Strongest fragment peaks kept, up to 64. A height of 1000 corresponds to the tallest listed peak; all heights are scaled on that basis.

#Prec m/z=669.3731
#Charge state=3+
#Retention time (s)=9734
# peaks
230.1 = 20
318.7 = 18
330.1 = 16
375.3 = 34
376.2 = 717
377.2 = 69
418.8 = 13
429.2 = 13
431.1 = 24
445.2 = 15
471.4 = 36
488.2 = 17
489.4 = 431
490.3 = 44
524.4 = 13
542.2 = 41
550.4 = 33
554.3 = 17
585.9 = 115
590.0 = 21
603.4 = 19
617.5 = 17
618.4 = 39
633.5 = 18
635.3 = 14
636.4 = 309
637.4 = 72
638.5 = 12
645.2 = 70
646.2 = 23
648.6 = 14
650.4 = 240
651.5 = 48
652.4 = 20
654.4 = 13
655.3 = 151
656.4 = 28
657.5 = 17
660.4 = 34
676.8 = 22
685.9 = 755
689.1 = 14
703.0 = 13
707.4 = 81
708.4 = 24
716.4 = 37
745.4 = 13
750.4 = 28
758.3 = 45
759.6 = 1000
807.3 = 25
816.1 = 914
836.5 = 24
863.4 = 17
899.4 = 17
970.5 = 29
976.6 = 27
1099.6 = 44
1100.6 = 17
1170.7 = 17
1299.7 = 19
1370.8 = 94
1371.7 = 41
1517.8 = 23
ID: TPETLLPFAEAEAFLK(tmt)
Reliability: very strong, 99%
PTMs: a TMT 6/10/11-plex tag on K16 | Chemical formula: C92[13C]4H149N18[15N]O27 | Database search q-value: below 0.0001 | Precursor neutral mass: 2005.097 Da | Order not shown by the fragments: T1-T4, P7-F8
Assigned peaks:
b14(2+)	759.6
b15(2+)	816.1
b13(2+)	685.9
y1	376.2
y2	489.4
y3	636.4
b12(2+)	650.4
b6	655.3
b11(2+)	585.9
b13	1370.8
y4	707.4
y1+i	377.2
y2+i	490.3
b10	1099.6
b5	542.2
b13+i	1371.7
y3-18	618.4
y2-18	471.4
b10(2+)	550.4
b9	970.5
b14-18(2+)	750.4
b6+i	656.4
y5	836.5
y4+i	708.4
b14	1517.8
b10+i	1100.6
b8	899.4
b11	1170.7
b4	429.2

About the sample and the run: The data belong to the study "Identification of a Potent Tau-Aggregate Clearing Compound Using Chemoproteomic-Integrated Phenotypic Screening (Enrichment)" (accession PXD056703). Sampled organism(s): Homo sapiens. Sample conditions: strain: SH-SY5Y; material: cell lysate; extract: streptavidin enrichment of probe-labelled proteins. The digestion used trypsin. Instrument: Orbitrap Fusion Lumos; fragmentation: CID. MS2 resolution: low (0.5 m/z tolerance).